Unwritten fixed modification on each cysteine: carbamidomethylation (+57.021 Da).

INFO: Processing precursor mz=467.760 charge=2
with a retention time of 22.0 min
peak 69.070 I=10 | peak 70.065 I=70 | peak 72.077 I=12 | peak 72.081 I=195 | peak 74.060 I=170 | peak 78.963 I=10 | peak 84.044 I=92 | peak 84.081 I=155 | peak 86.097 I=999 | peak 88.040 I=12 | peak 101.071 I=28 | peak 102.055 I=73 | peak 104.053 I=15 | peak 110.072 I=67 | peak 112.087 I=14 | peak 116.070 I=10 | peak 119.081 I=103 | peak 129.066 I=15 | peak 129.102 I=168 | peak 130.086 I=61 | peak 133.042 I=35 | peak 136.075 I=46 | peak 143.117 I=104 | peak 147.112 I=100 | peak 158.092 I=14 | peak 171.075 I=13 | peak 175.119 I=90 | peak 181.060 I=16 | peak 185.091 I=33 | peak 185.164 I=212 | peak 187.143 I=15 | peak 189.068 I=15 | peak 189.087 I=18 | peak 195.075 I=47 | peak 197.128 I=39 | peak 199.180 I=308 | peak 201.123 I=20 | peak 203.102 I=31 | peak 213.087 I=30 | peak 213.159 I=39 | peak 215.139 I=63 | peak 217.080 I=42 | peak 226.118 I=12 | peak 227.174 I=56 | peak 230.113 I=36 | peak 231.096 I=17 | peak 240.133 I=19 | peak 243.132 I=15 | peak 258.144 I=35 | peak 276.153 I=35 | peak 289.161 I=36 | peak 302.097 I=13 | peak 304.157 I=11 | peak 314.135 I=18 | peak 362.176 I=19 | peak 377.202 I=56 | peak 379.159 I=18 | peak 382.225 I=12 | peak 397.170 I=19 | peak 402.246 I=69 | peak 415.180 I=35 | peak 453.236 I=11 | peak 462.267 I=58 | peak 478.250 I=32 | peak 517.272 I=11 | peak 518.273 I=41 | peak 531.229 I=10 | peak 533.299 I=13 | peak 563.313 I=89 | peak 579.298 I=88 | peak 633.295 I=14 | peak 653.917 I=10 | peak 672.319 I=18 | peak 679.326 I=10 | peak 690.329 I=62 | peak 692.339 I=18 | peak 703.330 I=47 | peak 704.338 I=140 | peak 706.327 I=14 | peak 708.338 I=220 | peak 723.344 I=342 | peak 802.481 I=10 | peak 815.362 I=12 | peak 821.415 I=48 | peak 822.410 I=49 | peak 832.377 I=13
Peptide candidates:
1. LIETTTEK [firm, 99%]
Modified residues: none; Formula: C40H71N9O16; Backbone bonds with an ion: 7 of 7; Source protein: TLN (MEDL_3174, A0A8S3Q0V7); Residues: 38-45; Protein's organism: Mytilus edulis; Measured neutral mass: 933.505 Da; Residues whose order the peaks leave open: none
Matched peaks:
mz,ion
74.060,imm(T)
84.044,imm(E-H2O)
84.081,imm(K-NH3)
86.097,imm(L/I)
102.055,imm(E)
129.102,y1-H2O
130.086,y1-NH3
147.112,y1
199.180,a2
227.174,b2
258.144,y2-H2O
276.153,y2
377.202,y3
478.250,y4
579.298,y5
690.329,y6-H2O
708.338,y6
821.415,y7

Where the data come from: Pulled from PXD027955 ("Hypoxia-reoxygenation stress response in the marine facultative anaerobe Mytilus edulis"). The sample was prepared from Mytilus edulis. Recorded for this sample: material: digestive gland mitochondria; extract: phosphoprotein enrichment; treatment: hypoxia-reoxygenation (10 min anoxia, 15 min reoxygenation). Peptides were produced with trypsin as the protease. The measurements were made on Q Exactive.